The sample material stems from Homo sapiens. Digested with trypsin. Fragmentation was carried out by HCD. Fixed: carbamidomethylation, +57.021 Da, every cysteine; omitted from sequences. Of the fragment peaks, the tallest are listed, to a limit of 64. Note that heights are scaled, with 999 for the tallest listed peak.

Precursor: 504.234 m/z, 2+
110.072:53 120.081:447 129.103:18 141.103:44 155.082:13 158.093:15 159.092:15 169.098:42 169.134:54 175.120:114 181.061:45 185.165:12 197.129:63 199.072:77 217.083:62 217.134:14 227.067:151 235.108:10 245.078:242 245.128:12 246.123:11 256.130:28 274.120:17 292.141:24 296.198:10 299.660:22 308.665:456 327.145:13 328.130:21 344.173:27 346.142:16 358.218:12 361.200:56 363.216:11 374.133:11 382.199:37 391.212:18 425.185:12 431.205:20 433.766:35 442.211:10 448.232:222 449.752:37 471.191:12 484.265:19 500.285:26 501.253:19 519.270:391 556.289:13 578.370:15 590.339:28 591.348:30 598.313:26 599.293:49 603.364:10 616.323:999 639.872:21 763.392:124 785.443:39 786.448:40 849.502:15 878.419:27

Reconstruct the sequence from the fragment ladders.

Precursor record: m/z 504.234 | charge 2+ | neutral mass 1006.453 Da.

y series, read from the C-terminus, beginning at water plus a proton (19.018):
y1 175.120: +156.102 = R
y2 361.200: +186.080 = W
y3 448.232: +87.032 = S
y4 519.270: +71.038 = A
y5 616.323: +97.053 = P
y6 763.392: +147.069 = F
y7 878.419: +115.027 = D
MH+ minus the last y ion: 129.04 = E

Match: EDFPASWR, calculated mass 1006.451 Da.

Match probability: 99%
Peaks accounted for: [(175.120, "y1"), (361.200, "y2"), (448.232, "y3"), (519.270, "y4"), (616.323, "y5"), (308.665, "y5++"), (763.392, "y6"), (382.199, "y6++"), (878.419, "y7"), (245.078, "b2"), (158.093, "y1-NH3"), (344.173, "y2-NH3"), (431.205, "y3-NH3"), (598.313, "y5-H2O"), (599.293, "y5-NH3"), (299.660, "y5-H2O++"), (227.067, "b2-H2O"), (374.133, "b3-H2O"), (471.191, "b4-H2O"), (217.083, "a2"), (141.103, "internal PA-CO"), (169.098, "internal PA"), (217.134, "internal FP-CO"), (245.128, "internal FP"), (246.123, "internal SW-CO"), (256.130, "internal PAS"), (274.120, "internal SW"), (442.211, "internal PASW"), (120.081, "immonium F"), (159.092, "immonium W")]